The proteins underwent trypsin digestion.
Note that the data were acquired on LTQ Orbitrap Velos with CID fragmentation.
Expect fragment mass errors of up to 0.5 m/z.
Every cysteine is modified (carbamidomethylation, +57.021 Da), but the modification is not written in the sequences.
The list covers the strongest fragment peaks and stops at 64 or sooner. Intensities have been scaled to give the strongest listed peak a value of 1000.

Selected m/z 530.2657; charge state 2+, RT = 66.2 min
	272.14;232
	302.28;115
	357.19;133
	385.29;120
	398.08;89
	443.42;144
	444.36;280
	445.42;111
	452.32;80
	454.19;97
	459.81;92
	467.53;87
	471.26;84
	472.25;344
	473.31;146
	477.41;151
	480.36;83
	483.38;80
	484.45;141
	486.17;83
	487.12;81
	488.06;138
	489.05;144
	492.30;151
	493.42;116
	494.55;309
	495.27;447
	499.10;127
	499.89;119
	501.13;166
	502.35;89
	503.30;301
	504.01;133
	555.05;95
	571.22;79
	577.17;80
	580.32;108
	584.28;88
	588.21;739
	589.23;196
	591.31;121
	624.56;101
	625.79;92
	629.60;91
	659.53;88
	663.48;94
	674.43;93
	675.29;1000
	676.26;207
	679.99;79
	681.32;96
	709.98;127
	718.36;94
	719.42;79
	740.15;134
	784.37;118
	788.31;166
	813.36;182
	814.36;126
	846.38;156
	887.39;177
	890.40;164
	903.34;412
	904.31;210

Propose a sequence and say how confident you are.
GVDLSGNDFK[Label:13C(6)15N(2)]
Probability: 99%

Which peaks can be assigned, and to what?
675.29 [y6] | 588.21 [y5] | 903.34 [y8] | 472.25 [b5] | 272.14 [b3] | 904.31 [y8 isotope] | 676.26 [y6 isotope] | 589.23 [y5 isotope] | 887.39 [b9-H2O] | 788.31 [y7] | 473.31 [b5 isotope] | 357.19 [a4] | 385.29 [b4] | 302.28 [y2] | 454.19 [b5-H2O] | 452.32 [y8++] | 571.22 [y5-NH3]

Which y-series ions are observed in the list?
y2, y5, y6, y7 and y8.

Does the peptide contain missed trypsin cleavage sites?
Missed cleavages: none.

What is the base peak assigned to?
The peak at m/z 675.29 is the ion y6, which here means the last 6 residues (SGNDFK), charge 1+.

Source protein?
Protein flightless-1 homolog (FLII, Q13045), residues 12 to 21.